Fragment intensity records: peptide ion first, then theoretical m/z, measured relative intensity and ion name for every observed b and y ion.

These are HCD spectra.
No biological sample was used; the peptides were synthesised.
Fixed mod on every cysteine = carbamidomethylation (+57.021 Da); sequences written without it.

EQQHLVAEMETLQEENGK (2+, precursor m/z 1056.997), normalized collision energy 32
	147.113,0.062 = y1
	204.134,0.271 = y2
	258.108,0.269 = b2
	318.177,0.467 = y3
	386.167,0.177 = b3
	447.220,0.305 = y4
	523.226,0.814 = b4
	576.262,0.503 = y5
	598.274,0.038 = b10^2+
	636.310,1.000 = b5
	648.798,0.055 = b11^2+
	704.321,0.334 = y6
	735.378,0.708 = b6
	806.416,0.299 = b7
	817.405,0.198 = y7
	864.417,0.224 = y15^2+
	918.453,0.357 = y8
	928.446,0.031 = y16^2+
	935.458,0.323 = b8
	983.944,0.048 = b17^2+
	1047.495,0.193 = y9
	1066.499,0.144 = b9
	1178.536,0.305 = y10
	1195.541,0.216 = b10
	1296.589,0.137 = b11
	1307.578,0.348 = y11
	1378.615,0.939 = y12
	1409.673,0.094 = b12
	1477.684,0.817 = y13
	1537.732,0.088 = b13
	1590.768,0.319 = y14
	1666.774,0.088 = b14
	1727.827,0.139 = y15
	1795.817,0.031 = b15
	1909.860,0.027 = b16

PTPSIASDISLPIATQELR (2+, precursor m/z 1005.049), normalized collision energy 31
	175.119,0.059 = y1
	199.108,0.136 = b2
	288.203,0.064 = y2
	296.160,0.013 = b3
	383.193,0.105 = b4
	417.246,0.033 = y3
	496.277,0.070 = b5
	545.304,0.041 = y4
	567.314,0.102 = b6
	646.352,0.080 = y5
	654.346,0.035 = b7
	717.389,0.112 = y6
	769.373,0.104 = b8
	830.473,0.030 = y7
	882.457,0.051 = b9
	905.999,0.233 = y17^2+
	927.526,1.000 = y8
	956.523,0.027 = y18^2+
	969.489,0.040 = b10
	1040.610,0.181 = y9
	1082.573,0.032 = b11
	1127.642,0.499 = y10
	1240.726,0.200 = y11
	1355.753,0.153 = y12
	1442.785,0.299 = y13
	1513.822,0.330 = y14
	1626.906,0.043 = y15
	1713.938,0.021 = y16
	1810.991,0.031 = y17

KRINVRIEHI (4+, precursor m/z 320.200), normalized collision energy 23
	132.102,0.299 = y1
	199.647,0.019 = b3^2+
	269.161,0.031 = y2
	331.866,0.055 = y8^3+
	334.198,0.029 = y5^2+
	337.214,0.023 = b8^3+
	382.900,0.157 = b9^3+
	383.732,0.103 = y6^2+
	383.900,0.386 = y9^3+
	440.754,0.172 = y7^2+
	497.296,1.000 = y8^2+
	505.317,0.463 = b8^2+

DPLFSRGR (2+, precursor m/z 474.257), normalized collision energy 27
	175.119,0.005 = y1
	213.087,0.005 = b2
	232.140,0.005 = y2
	311.675,0.003 = y5^2+
	326.171,0.006 = b3
	368.217,0.011 = y6^2+
	388.242,0.001 = y3
	416.743,1.000 = y7^2+
	475.274,0.006 = y4
	622.342,0.007 = y5
	716.373,0.001 = b6
	735.426,0.002 = y6
	773.394,0.001 = b7

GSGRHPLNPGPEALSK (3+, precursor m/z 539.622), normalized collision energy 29
	145.061,0.020 = b2
	147.113,0.354 = y1
	234.145,0.100 = y2
	248.125,0.045 = b5^2+
	296.651,0.097 = b6^2+
	322.684,0.055 = y6^2+
	353.193,0.485 = b7^2+
	358.183,0.043 = b4
	399.721,0.609 = y8^2+
	410.215,1.000 = b8^2+
	418.266,0.055 = y4
	456.743,0.083 = y9^2+
	458.741,0.045 = b9^2+
	487.252,0.158 = b10^2+
	495.242,0.580 = b5
	561.811,0.056 = y11^2+
	600.299,0.101 = b12^2+
	635.818,0.151 = b13^2+
	644.361,0.213 = y6
	692.360,0.084 = b14^2+
	701.383,0.236 = y7
	705.379,0.209 = b7
	735.876,0.118 = b15^2+
	780.418,0.062 = y15^2+
	798.436,0.769 = y8
	819.422,0.326 = b8
	912.479,0.272 = y9

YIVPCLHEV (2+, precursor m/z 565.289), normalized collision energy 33
	118.086,0.021 = y1
	247.129,0.016 = y2
	277.155,0.933 = b2
	376.223,0.046 = b3
	377.681,0.254 = y6^2+
	384.188,0.373 = y3
	427.215,0.037 = y7^2+
	497.272,0.117 = y4
	657.302,0.123 = y5
	754.355,1.000 = y6
	853.424,0.375 = y7
	966.508,0.016 = y8

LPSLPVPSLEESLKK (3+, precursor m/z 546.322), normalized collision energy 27
	147.113,0.327 = y1
	211.144,0.348 = b2
	298.176,0.390 = b3
	411.260,0.137 = b4
	508.313,0.089 = b5
	515.793,0.986 = y9^2+
	604.366,0.136 = y5
	607.381,0.338 = b6
	613.853,1.000 = y11^2+
	670.395,0.225 = y12^2+
	713.911,0.411 = y13^2+
	733.409,0.287 = y6
	762.438,0.669 = y14^2+
	933.525,0.122 = y8
	1030.578,0.526 = y9

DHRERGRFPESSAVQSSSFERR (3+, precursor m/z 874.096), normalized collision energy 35
	175.119,0.815 = y1
	253.093,0.015 = b2
	331.220,0.079 = y2
	409.194,0.032 = b3
	454.234,0.012 = b7^2+
	538.237,0.017 = b4
	583.799,0.013 = y10^2+
	640.816,0.034 = b10^2+
	670.831,0.018 = y12^2+
	694.338,0.026 = b5
	781.395,0.021 = y6
	783.879,0.022 = y14^2+
	857.413,0.104 = y15^2+
	868.427,1.000 = y7
	963.962,0.021 = b17^2+
	963.974,0.021 = y17^2+
	1166.591,0.038 = y10
	1223.584,0.049 = b21^2+

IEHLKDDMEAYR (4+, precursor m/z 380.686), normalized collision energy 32
	175.119,0.794 = y1
	190.600,0.016 = b3^2+
	205.113,0.028 = y3^2+
	243.134,0.155 = b2
	284.480,0.053 = b7^3+
	338.182,0.826 = y2
	380.193,0.594 = b3
	409.219,1.000 = y3
	426.217,0.238 = b7^2+
	491.737,0.016 = b8^2+
	493.277,0.078 = b4
	538.262,0.328 = y4
	736.399,0.046 = b6
	851.426,0.070 = b7

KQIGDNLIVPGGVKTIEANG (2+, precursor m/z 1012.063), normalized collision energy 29
	190.082,0.027 = y2
	257.161,0.054 = b2
	261.119,0.028 = y3
	370.245,0.125 = b3
	390.162,0.024 = y4
	503.246,0.019 = y5
	542.293,0.138 = b5
	656.336,0.053 = b6
	732.389,0.118 = y7
	741.420,0.035 = y15^2+
	760.943,0.123 = b15^2+
	769.420,0.195 = b7
	817.485,0.080 = b16^2+
	831.457,0.024 = y8
	882.007,0.078 = b17^2+
	882.504,0.401 = b8
	888.479,0.029 = y9
	917.525,0.053 = b18^2+
	945.500,0.048 = y10
	974.547,0.080 = b19^2+
	981.573,0.780 = b9
	1042.553,1.000 = y11
	1141.621,0.268 = y12
	1254.705,0.060 = y13
	1291.737,0.043 = b13

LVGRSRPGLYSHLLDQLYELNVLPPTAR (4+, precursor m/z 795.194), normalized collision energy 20
	175.119,0.013 = y1
	213.160,0.010 = b2
	271.158,0.247 = y5^2+
	327.700,0.027 = y6^2+
	434.256,0.009 = y8^2+
	444.257,0.047 = y4
	490.798,0.008 = y9^2+
	541.309,1.000 = y5
	555.646,0.008 = b15^3+
	598.332,0.061 = b16^3+
	636.027,0.139 = b17^3+
	654.393,0.490 = y6
	662.368,0.008 = b12^2+
	690.381,0.074 = b18^3+
	718.910,0.010 = b13^2+
	733.395,0.408 = b19^3+
	753.462,0.110 = y7
	771.090,0.226 = b20^3+
	775.452,0.022 = b14^2+
	809.104,0.631 = b21^3+
	832.965,0.028 = b15^2+
	837.120,0.038 = y22^3+
	842.127,0.734 = b22^3+
	867.505,0.201 = y8
	871.478,0.013 = y15^2+
	879.822,0.196 = b23^3+
	896.995,0.033 = b16^2+
	953.536,0.084 = b17^2+
	980.589,0.054 = y9
	1035.068,0.055 = b18^2+
	1099.589,0.095 = b19^2+
	1109.631,0.042 = y10
	1156.131,0.046 = b20^2+
	1213.153,0.093 = b21^2+
	1262.687,0.078 = b22^2+
	1272.695,0.024 = y11
	1319.229,0.086 = b23^2+

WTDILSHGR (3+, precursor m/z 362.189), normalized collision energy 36
	175.119,0.286 = y1
	185.103,0.210 = y3^2+
	228.619,0.114 = y4^2+
	232.140,0.398 = y2
	285.161,0.070 = y5^2+
	288.134,0.010 = b2
	369.199,0.322 = y3
	456.231,1.000 = y4
	569.315,0.719 = y5
	682.399,0.135 = y6
	797.426,0.061 = y7

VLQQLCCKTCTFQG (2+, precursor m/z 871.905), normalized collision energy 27
	204.098,0.822 = y2
	213.160,0.371 = b2
	341.218,0.673 = b3
	351.166,0.456 = y3
	452.214,0.122 = y4
	469.277,0.481 = b4
	566.286,0.040 = b9^2+
	582.361,0.580 = b5
	612.245,0.133 = y5
	646.301,0.036 = b10^2+
	696.825,0.224 = b11^2+
	742.392,0.197 = b6
	765.829,0.338 = y12^2+
	770.359,0.235 = b12^2+
	834.389,0.352 = b13^2+
	841.387,0.335 = y7
	902.422,0.145 = b7
	1001.418,0.358 = y8
	1030.517,0.048 = b8
	1131.565,0.198 = b9
	1161.449,1.000 = y9
	1274.533,0.593 = y10
	1291.596,0.234 = b10
	1392.643,0.303 = b11
	1402.591,0.324 = y11
	1539.712,0.249 = b12